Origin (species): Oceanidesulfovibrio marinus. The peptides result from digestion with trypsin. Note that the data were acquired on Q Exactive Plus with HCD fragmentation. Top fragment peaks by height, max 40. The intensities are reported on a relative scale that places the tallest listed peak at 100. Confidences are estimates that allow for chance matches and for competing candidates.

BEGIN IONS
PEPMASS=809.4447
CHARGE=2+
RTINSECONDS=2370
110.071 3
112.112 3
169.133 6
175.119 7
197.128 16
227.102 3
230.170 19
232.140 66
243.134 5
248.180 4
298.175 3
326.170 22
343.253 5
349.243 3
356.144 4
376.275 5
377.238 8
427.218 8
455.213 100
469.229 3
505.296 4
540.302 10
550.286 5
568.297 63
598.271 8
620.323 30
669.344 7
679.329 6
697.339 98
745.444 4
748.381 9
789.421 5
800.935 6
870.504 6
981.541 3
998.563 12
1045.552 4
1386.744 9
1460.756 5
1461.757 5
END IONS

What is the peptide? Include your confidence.
[TMT6plex]-FQDQPSIILDGR [very high]

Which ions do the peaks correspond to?
  175.119 y_1
  230.170 tag ion
  232.140 y_2
  298.175 int(PSI)
  349.243 a_1
  377.238 b_1
  505.296 b_2
  620.323 b_3
  748.381 b_4
  800.935 precursor-NH3++
  870.504 y_8
  981.541 y_9-NH3
  998.563 y_9
  1045.552 b_7
  1386.744 b_10

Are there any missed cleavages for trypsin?
No site was missed.

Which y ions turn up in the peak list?
y1, y2, y8 and y9.

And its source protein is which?
Uncharacterized protein (DQK91_14665, A0A6P1ZDI4), residues 174 to 185 (not unique: other genes encoding it, 1).